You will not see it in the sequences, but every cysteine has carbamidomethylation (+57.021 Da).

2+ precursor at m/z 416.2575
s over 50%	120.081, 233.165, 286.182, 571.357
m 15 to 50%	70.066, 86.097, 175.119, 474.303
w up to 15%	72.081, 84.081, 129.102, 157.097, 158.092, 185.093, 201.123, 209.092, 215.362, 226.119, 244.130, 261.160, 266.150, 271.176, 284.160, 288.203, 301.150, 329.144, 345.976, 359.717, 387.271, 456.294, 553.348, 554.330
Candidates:
* LFPSVLR, probability 99%
Modifications: none | Chemical formula: C40H66N10O9 | Calculated mass: 830.5014 Da | Precursor mass error: -1.2 ppm | Backbone bonds with an ion: 6 of 6 | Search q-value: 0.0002 | Taxon: Frankia alni | Observed mass: 830.500 Da
Interpreted peaks:
70.066,imm P
72.081,imm V
86.097,imm L/I
120.081,imm F
157.097,int(PS-CO)
158.092,y1-NH3
175.119,y1
185.093,int(PS)
233.165,a2
261.160,b2
266.150,int(PSV-H2O)
271.176,y2-NH3
284.160,int(PSV)
286.182,y5(2+)
288.203,y2
359.717,y6(2+)
387.271,y3
456.294,y4-H2O
474.303,y4
553.348,y5-H2O
554.330,y5-NH3
571.357,y5

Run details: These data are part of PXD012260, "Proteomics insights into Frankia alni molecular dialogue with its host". Material from Frankia alni ACN14a was analysed. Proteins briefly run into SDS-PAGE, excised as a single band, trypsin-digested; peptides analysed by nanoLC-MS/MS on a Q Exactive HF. Sample conditions: strain: ACN14a. Digestion protease: trypsin.